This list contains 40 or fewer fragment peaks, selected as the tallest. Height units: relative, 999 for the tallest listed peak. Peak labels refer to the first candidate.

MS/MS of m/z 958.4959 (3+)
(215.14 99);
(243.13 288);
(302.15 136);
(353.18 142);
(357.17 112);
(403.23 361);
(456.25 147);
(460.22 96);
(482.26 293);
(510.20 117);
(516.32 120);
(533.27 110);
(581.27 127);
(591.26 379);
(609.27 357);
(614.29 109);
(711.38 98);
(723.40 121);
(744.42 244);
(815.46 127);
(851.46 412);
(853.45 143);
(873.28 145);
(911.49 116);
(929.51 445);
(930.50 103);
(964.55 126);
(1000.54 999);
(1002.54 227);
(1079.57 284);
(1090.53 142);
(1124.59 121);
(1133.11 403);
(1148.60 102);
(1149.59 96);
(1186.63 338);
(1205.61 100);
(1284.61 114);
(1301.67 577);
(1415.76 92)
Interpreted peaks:
mz,ion
357.17,int QID
403.23,y4
456.25,y9-H2O^2
460.22,b5-H2O
482.26,int PPSTV
516.32,y5
581.27,a6
591.26,b6-H2O
609.27,b6
744.42,y7
815.46,y8
911.49,y9-H2O
929.51,y9
1000.54,y10
1090.53,b11
1124.59,y22-NH3^2
1133.11,y22^2
1186.63,y12
1301.67,y13
Top candidate: VAGSYMPPSTVLQQIDSVANADIINAAK
Estimated probability: 90%
Mods: none
Calculated mass: 2872.4641 Da
Explained intensity: 64%
Cleavages seen: 10 of 27
Source protein: Cytochrome b-c1 complex subunit 2, mitochondrial (UQCRC2, P22695)
Neutral mass: 2872.466 Da

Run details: Material from Homo sapiens was analysed. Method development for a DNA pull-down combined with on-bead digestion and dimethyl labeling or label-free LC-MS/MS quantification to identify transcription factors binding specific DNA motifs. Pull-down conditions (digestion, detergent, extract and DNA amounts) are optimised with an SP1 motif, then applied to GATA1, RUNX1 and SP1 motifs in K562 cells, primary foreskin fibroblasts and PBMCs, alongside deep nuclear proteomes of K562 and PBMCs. The sample: strain: K562; treatment: none (nuclear proteome); extract: nuclear extract, FASP digest; method: label-free, SAX fractionation; fraction: SAX pH 3. The peptide ions were fragmented by HCD.